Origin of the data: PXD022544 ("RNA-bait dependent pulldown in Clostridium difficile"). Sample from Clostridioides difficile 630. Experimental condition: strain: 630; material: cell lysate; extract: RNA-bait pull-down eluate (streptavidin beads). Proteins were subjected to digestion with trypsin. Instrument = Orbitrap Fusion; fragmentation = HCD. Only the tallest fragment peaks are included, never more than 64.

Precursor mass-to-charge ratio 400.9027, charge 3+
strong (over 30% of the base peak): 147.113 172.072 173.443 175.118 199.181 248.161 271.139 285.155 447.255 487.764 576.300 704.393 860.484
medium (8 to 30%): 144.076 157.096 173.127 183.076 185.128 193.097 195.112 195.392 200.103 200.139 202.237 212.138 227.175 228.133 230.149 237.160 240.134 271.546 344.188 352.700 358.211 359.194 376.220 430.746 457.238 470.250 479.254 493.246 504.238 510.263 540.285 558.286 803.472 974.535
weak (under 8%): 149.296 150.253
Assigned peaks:
147.113,y1
248.161,y2
376.220,y3
447.255,y4
576.300,y5
704.393,y6
352.700,y6++
803.472,y7
860.484,y8
430.746,y8++
974.535,y9
487.764,y9++
227.175,b2
230.149,y2-H2O
358.211,y3-H2O
359.194,y3-NH3
558.286,y5-H2O
344.188,y6-NH3++
479.254,y9-NH3++
199.181,a2
144.076,int(NG-CO)
157.096,int(GV)
172.072,int(NG)
200.103,int(AQ)
200.139,int(IN-CO)
228.133,int(IN)
271.139,int(NGV)
285.155,int(ING)
457.238,int(KEAQ)
Best match: IINGVKEAQTK
Match confidence: 0.99
Molecular formula: C52H93N15O17
Calculated mass: 1199.6874 Da
Share of listed intensity explained: 75%
Protein: Lon protease (lon, Q180E4)
Taxon: Clostridioides difficile
Precursor neutral mass: 1199.686 Da